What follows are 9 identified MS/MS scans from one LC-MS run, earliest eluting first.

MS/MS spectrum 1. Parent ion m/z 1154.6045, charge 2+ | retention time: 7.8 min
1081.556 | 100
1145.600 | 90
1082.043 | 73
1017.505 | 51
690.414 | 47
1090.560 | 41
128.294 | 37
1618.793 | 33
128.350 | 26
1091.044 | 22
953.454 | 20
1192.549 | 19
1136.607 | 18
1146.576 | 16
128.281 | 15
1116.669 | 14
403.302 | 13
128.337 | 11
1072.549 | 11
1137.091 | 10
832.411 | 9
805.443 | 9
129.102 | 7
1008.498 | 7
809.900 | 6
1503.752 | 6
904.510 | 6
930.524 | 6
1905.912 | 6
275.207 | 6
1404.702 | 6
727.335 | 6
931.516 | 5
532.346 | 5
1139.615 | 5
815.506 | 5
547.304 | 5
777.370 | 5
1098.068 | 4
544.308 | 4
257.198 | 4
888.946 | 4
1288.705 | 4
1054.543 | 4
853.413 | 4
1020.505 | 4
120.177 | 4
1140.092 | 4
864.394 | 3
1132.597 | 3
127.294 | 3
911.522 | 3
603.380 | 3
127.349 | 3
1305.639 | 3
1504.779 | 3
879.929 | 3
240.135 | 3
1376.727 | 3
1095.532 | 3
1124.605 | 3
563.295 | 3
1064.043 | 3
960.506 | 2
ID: ISSTGSGHHRGDLVVDSAEKKK
Reliability: near certain
Alternative assignments: none found
Mods: none
Molecular formula: C96H162N32O34
Precursor mass error: +0.6 ppm
Backbone bonds with an ion: 16 of 21
From protein: DNA-directed RNA polymerase subunit beta (rpoB, B2UQY2)
Precursor neutral mass: 2307.194 Da
Peak assignments:
y2	275.21
y3	403.30
y4	532.35
y5	603.38
y6	690.41
y7	805.44
y8	904.51
y10	1116.67
y12	1288.71
y18^2	960.51
y20^2	1054.54
y21^2	1098.07
b8	727.34
b9	864.39
b10	1020.51
b12	1192.55
b13	1305.64
b14	1404.70
b15	1503.75
b16	1618.79
b16^2	809.90
b17^2	853.41
b18^2	888.95
b19	1905.91
b19^2	953.45
b20^2	1017.51
b21^2	1081.56
y1-H2O	129.10
y2-H2O	257.20
b18-H2O^2	879.93
b20-H2O^2	1008.50
b21-H2O^2	1072.55
precursor-H2O^2	1145.60

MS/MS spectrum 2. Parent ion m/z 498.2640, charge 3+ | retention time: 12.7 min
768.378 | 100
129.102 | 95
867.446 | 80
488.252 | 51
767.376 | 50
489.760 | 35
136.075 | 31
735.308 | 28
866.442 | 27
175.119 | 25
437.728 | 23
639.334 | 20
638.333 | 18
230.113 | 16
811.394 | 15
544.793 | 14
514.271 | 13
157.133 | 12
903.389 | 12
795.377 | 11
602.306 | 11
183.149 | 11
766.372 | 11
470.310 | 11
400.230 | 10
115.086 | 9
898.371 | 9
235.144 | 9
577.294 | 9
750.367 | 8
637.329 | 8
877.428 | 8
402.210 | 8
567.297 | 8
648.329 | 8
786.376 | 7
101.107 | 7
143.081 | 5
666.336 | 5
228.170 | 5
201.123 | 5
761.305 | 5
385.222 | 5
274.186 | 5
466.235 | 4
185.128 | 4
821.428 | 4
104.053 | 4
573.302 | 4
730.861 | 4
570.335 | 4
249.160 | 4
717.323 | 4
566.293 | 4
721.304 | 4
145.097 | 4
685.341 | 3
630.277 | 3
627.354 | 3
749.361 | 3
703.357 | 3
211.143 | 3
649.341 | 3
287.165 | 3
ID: LKTSSGEYINPQR
Reliability: very likely
Alternative assignments: none found
Mods: none
Molecular formula: C64H105N19O22
Precursor mass error: +1.3 ppm
Backbone bonds with an ion: 5 of 12
From protein: Probable endolytic peptidoglycan transglycosylase RlpA (rlpA, B2UQM0)
Precursor neutral mass: 1491.770 Da
Peak assignments:
y1	175.12
y3	400.23
y4	514.27
y5	627.35
b7	703.36
b7-H2O	685.34
imm. K	101.11
imm. Y	136.08
Further peaks fit a co-eluting peptide: AIYATETAR/2 at m/z 498.26, with b2 185.13, y5 577.29, y6 648.33, b7 750.37, y7 811.39

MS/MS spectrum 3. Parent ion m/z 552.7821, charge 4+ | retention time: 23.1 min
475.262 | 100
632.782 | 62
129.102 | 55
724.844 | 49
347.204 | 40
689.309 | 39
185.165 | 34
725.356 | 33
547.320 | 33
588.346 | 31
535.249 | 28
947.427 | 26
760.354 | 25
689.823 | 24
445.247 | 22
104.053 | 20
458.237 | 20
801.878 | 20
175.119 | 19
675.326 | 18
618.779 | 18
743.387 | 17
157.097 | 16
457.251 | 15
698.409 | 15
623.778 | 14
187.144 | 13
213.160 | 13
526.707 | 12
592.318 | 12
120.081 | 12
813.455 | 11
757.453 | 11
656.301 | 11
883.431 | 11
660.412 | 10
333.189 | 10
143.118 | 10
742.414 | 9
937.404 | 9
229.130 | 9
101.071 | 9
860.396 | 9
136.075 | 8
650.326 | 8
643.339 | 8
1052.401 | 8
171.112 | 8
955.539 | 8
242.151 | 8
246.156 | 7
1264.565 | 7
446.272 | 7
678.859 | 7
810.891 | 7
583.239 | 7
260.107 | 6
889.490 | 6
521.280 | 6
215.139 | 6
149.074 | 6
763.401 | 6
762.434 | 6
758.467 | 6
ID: IVDDYGHHPTEIAATLQTAR
Reliability: near certain
Alternative assignments: none found
Mods: none
Molecular formula: C96H150N28O32
Precursor mass error: +1.0 ppm
Backbone bonds with an ion: 9 of 19
From protein: Multifunctional fusion protein (murB, B2UPW2)
Precursor neutral mass: 2207.099 Da
Peak assignments:
y1	175.12
y2	246.16
y3	347.20
y4	475.26
y5	588.35
b2	213.16
b11	1264.57
b11^2	632.78
b13^2	724.84
b14^2	760.35
b15^2	810.89
y2-NH3	229.13
y4-H2O	457.25
y4-NH3	458.24
y7-H2O	742.41
y8-H2O	813.46
b11-H2O^2	623.78
b15-H2O^2	801.88
a2	185.17
int(TL-CO)	187.14
int(TL)	215.14
int(LQ)	242.15
imm. Q	101.07
imm. Y	136.08

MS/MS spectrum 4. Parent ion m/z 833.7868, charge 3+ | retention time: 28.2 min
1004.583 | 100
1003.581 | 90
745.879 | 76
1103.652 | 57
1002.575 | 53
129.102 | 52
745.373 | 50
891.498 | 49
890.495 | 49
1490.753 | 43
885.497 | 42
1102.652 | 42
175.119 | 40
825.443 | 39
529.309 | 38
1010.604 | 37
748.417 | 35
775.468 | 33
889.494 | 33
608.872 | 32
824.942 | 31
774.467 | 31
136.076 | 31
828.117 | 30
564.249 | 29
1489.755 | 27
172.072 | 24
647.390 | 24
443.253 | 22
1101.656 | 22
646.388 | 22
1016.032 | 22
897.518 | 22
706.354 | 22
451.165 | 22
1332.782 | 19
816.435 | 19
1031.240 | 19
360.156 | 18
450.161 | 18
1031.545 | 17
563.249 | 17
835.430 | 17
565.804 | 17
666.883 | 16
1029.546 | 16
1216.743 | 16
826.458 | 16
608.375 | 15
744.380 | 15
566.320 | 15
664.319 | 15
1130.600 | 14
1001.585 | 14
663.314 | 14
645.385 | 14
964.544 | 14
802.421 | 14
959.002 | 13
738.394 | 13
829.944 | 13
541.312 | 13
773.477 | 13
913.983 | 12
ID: VGITVNKNAIPFDTGSPMKPSGIR
Reliability: very likely
Alternative assignments: none found
Mods: none
Molecular formula: C110H183N31O33S
Precursor mass error: +2.8 ppm
Backbone bonds with an ion: 7 of 23
From protein: Serine hydroxymethyltransferase (glyA, B2UM06)
Precursor neutral mass: 2498.339 Da
Peak assignments:
y1	175.12
y5	529.31
y8	885.50
y8^2	443.25
y10	1029.55
y11	1130.60
y11^2	565.80
y14	1489.76
y14^2	745.37
b9	897.52
b10	1010.60
a2	129.10
precursor-NH3^3	828.12
int(PFD)	360.16
y14^2 iso1	745.88
y14 iso1	1490.75

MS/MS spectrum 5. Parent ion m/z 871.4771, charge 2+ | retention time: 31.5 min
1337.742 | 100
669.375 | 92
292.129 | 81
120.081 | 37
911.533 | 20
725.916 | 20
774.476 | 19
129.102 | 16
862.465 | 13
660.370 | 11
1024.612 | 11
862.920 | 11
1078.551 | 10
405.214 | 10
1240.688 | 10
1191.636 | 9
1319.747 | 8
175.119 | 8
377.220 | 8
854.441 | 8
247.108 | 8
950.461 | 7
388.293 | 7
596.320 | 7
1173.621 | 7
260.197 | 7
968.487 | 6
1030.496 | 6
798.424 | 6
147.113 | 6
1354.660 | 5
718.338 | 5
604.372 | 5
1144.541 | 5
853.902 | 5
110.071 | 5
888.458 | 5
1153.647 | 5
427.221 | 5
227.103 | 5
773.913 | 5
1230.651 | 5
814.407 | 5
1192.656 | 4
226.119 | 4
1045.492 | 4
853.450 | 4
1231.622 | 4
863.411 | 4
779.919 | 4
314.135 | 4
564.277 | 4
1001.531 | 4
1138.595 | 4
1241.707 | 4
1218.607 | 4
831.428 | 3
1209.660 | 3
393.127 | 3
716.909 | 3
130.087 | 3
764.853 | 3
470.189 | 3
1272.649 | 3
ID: SGFLPSELHGLTDKLK
Reliability: near certain
Alternative assignments: none found
Mods: none
Molecular formula: C79H128N20O24
Precursor mass error: -0.8 ppm
Backbone bonds with an ion: 11 of 15
From protein: Alanine racemase (Amuc_1850, B2UN53)
Precursor neutral mass: 1740.940 Da
Peak assignments:
y1	147.11
y2	260.20
y3	388.29
y5	604.37
y7	774.48
y8	911.53
y9	1024.61
y10	1153.65
y11	1240.69
y12	1337.74
y12^2	669.38
y13^2	725.92
b3	292.13
b4	405.21
b7	718.34
b8	831.43
b9	968.49
b11	1138.60
b13	1354.66
b15^2	798.42
y1-H2O	129.10
y1-NH3	130.09
y12-H2O	1319.75
y12-H2O^2	660.37
y13-H2O^2	716.91
b9-H2O	950.46
a4	377.22
precursor-H2O^2	862.47
int(PSE)	314.14
int(LPSE)	427.22
int(PSELH)	564.28
imm. H	110.07
imm. F	120.08

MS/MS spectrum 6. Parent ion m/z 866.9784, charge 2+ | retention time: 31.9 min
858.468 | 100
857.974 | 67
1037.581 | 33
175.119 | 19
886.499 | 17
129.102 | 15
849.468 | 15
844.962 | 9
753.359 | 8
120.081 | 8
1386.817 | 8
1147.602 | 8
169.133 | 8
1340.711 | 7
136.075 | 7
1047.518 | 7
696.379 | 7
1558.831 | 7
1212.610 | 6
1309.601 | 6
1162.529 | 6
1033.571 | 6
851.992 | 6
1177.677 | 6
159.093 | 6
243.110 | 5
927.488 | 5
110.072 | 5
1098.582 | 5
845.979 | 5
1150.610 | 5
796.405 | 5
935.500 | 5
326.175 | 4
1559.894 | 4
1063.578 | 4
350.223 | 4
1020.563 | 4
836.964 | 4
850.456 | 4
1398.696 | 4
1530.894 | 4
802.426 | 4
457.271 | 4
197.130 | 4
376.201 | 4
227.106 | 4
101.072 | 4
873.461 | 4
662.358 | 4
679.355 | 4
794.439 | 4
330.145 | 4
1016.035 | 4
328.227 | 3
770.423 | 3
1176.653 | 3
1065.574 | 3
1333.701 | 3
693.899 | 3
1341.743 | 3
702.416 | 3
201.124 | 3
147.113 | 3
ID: QNSPLRPGITLYFAR
Reliability: near certain
Alternative assignments: none found
Mods: none
Molecular formula: C79H125N23O21
Precursor mass error: +0.1 ppm
Backbone bonds with an ion: 8 of 14
From protein: Dihydrolipoamide acetyltransferase component of pyruvate dehydrogenase complex (Amuc_0885, B2UQI3)
Precursor neutral mass: 1731.942 Da
Peak assignments:
y1	175.12
y6	770.42
y9	1037.58
y12^2	702.42
b2	243.11
b3	330.15
b6	696.38
b8	850.46
b11	1177.68
b12	1340.71
b14	1558.83
y3-NH3	376.20
y9-NH3	1020.56
y10-NH3	1176.65
y12-NH3^2	693.90
y14-NH3^2	794.44
b6-NH3	679.36
b12-NH3^2	662.36
a1	101.07
precursor-H2O^2	857.97
precursor-NH3^2	858.47
int(ITL)	328.23
imm. F	120.08
imm. Y	136.08

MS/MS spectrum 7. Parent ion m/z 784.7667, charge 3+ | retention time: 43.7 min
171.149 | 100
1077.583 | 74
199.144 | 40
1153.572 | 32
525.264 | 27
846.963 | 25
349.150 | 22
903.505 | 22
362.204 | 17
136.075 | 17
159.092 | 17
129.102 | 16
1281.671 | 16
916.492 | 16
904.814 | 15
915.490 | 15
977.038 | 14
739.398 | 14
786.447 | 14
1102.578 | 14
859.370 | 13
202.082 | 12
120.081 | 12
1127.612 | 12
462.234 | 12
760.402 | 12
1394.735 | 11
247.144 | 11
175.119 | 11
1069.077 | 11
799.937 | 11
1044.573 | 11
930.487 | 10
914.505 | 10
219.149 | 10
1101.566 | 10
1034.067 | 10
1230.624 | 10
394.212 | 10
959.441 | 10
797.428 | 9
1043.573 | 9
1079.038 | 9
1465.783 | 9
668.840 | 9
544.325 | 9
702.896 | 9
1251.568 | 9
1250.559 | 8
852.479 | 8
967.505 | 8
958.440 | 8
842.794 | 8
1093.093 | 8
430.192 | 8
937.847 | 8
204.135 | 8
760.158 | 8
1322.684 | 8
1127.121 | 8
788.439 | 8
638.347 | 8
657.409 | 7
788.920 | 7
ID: VVSNFIVQALKGEDITIYGTGK
Reliability: near certain
Alternative assignments: none found
Mods: none
Molecular formula: C107H174N26O33
Precursor mass error: +2.0 ppm
Backbone bonds with an ion: 18 of 21
From protein: UDP-glucuronate decarboxylase (Amuc_1726, B2UMI8)
Precursor neutral mass: 2351.278 Da
Peak assignments:
y2	204.14
y4	362.20
y5	525.26
y6	638.35
y7	739.40
y8	852.48
y9	967.51
y11	1153.57
y12	1281.67
y13	1394.74
y14	1465.78
y15^2	797.43
y16^2	846.96
y17^2	903.51
y18^2	977.04
y19^2	1034.07
y20^2	1077.58
y21^2	1127.12
b2	199.14
b17^2	914.51
y1-H2O	129.10
y15-NH3^2	788.92
y20-NH3^2	1069.08
a2	171.15
int(SN)	202.08
int(SNF)	349.15
int(KGED)	430.19
int(SNFI)	462.23
imm. F	120.08
imm. Y	136.08
Further peaks fit a co-eluting peptide: QREAMQDVYGAWEELQQLR/3 at m/z 784.04, with y1 175.12, y5 657.41, y6 786.45, b7 859.37, y7 915.49, b8 958.44, y8 1101.57

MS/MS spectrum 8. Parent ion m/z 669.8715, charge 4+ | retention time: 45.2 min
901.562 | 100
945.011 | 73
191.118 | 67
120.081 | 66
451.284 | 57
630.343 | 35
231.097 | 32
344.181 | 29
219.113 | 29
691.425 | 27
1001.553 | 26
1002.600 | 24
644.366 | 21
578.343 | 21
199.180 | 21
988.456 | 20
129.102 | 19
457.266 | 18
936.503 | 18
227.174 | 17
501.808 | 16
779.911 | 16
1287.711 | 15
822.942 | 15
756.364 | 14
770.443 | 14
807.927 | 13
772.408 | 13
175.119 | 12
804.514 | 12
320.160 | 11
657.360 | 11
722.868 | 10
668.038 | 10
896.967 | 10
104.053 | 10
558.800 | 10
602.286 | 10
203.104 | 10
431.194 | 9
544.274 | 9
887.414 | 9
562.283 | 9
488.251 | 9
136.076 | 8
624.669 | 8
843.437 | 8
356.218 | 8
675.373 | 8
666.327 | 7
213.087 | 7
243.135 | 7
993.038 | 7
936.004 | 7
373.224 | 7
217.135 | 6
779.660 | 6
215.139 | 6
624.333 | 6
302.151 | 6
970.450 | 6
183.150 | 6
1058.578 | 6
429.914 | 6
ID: AFTELLLPFKDNPGMTPLLQFKR
Reliability: near certain
Alternative assignments: none found
Mods: none
Molecular formula: C126H198N30O32S
Precursor mass error: +2.2 ppm
Backbone bonds with an ion: 14 of 22
From protein: TPR repeat-containing protein (Amuc_0316, B2UMV2)
Precursor neutral mass: 2675.457 Da
Peak assignments:
y1	175.12
y4	578.34
y5	691.43
y6	804.51
y7	901.56
y7^2	451.28
y8	1002.60
y8^2	501.81
y11	1287.71
y11^2	644.37
y11^3	429.91
y14^2	822.94
y16^2	945.01
y16^3	630.34
y17^2	1001.55
y17^3	668.04
b2	219.11
b3	320.16
b5	562.28
b6	675.37
b14^2	772.41
y3-NH3^2	217.14
y16-H2O^2	936.00
y16-NH3^2	936.50
y17-NH3^2	993.04
b3-H2O	302.15
b4-H2O	431.19
b5-H2O	544.27
b6-H2O	657.36
b7-H2O	770.44
a2	191.12
int(LL-CO)	199.18
int(TE-CO)	203.10
int(TE-H2O)	213.09
int(EL-CO)	215.14
int(LL)	227.17
int(TE)	231.10
int(EL)	243.14
int(TEL)	344.18
int(ELL)	356.22
int(PFK)	373.22
int(TELL)	457.27
int(PFKD)	488.25
imm. M	104.05
imm. F	120.08

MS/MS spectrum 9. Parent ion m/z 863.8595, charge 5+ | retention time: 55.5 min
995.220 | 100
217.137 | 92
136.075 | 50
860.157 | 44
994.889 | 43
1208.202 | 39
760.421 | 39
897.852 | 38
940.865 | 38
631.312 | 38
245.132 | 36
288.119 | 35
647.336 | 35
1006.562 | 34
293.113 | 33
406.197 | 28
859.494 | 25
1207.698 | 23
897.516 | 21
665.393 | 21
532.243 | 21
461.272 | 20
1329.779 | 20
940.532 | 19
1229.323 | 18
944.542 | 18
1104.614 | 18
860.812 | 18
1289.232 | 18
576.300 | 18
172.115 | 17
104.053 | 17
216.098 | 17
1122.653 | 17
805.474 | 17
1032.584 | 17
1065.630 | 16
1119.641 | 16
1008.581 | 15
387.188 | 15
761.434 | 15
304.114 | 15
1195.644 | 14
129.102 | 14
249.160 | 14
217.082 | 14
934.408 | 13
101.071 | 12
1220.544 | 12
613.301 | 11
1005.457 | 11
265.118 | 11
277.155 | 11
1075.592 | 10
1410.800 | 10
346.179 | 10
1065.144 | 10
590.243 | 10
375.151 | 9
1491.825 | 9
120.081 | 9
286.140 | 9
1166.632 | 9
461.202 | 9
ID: MLTDAVTSDASQIYELYGIDIKPKWFPLLFVLADGKEK
Reliability: near certain
Alternative assignments: none found
Mods: none
Molecular formula: C202H312N44O58S
Precursor mass error: +1.7 ppm
Backbone bonds with an ion: 23 of 37
From protein: Transcriptional regulator, MarR family with acetyltransferase activity (Amuc_0834, B2UQD2)
Precursor neutral mass: 4314.261 Da
Peak assignments:
y4	461.27
y5	576.30
y6	647.34
y7	760.42
y8	859.49
y9	1006.56
y10	1119.64
y12	1329.78
y12^2	665.39
y16^2	944.54
y17^2	1008.58
y19^2	1122.65
y21^2	1207.70
y21^3	805.47
y22^2	1289.23
y23^3	897.52
y24^3	940.53
y25^2	1491.83
y25^3	994.89
y26^3	1032.58
b2	245.13
b3	346.18
b4	461.20
b5	532.24
b6	631.31
b10	1005.46
b12	1220.54
y1-H2O	129.10
b6-H2O	613.30
a2	217.14
int(SQ)	216.10
int(TD)	217.08
int(IY-CO)	249.16
int(YE-CO)	265.12
int(IY)	277.16
int(DAV)	286.14
int(TDA)	288.12
int(YE)	293.11
int(TSD)	304.11
int(TSDA)	375.15
int(TDAV)	387.19
int(IYE)	406.20
imm. Q	101.07
imm. M	104.05
imm. F	120.08
imm. Y	136.08
y23^3 iso1	897.85
y24^3 iso1	940.87
y25^3 iso1	995.22
y21^2 iso1	1208.20

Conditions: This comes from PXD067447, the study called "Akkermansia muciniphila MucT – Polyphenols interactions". Taxon: Akkermansia muciniphila ATCC BAA-835. Digestion: trypsin. Setup: Orbitrap Exploris 480, HCD.